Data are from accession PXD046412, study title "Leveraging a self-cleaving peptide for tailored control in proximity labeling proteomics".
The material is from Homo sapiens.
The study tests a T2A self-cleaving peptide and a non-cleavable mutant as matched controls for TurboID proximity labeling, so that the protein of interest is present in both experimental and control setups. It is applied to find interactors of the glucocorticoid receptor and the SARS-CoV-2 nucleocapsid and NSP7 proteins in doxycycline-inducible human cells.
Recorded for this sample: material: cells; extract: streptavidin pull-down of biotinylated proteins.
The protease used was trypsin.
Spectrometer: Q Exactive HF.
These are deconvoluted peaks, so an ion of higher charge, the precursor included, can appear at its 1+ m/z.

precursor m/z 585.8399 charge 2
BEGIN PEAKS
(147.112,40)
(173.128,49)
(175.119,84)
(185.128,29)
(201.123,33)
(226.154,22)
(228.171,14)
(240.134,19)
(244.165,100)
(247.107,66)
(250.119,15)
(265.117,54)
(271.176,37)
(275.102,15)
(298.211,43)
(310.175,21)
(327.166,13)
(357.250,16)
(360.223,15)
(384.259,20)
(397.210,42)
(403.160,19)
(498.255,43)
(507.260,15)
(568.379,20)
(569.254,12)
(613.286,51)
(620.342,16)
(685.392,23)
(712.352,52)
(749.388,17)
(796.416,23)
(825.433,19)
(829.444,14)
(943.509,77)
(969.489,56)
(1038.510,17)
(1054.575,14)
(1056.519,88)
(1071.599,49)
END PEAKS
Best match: VKGDVDVTLPK
Probability correct: 0.55
Could also be: VKGDVDISLPK - 0.45
Observed mass: 1169.665 Da
Ions assigned, taking the likeliest candidate:
BEGIN PEAKS
(147.112,40) "y1"
(173.128,49) "?"
(175.119,84) "?"
(185.128,29) "?"
(201.123,33) "?"
(226.154,22) "y2-H2O"
(228.171,14) "b2"
(240.134,19) "?"
(244.165,100) "y2"
(247.107,66) "?"
(250.119,15) "?"
(265.117,54) "?"
(271.176,37) "?"
(275.102,15) "?"
(298.211,43) "?"
(310.175,21) "?"
(327.166,13) "?"
(357.250,16) "y3"
(360.223,15) "?"
(384.259,20) "?"
(397.210,42) "?"
(403.160,19) "?"
(498.255,43) "?"
(507.260,15) "?"
(568.379,20) "?"
(569.254,12) "?"
(613.286,51) "?"
(620.342,16) "?"
(685.392,23) "?"
(712.352,52) "?"
(749.388,17) "?"
(796.416,23) "b8-H2O"
(825.433,19) "?"
(829.444,14) "?"
(943.509,77) "y9"
(969.489,56) "?"
(1038.510,17) "?"
(1054.575,14) "y10-NH3"
(1056.519,88) "?"
(1071.599,49) "y10"
END PEAKS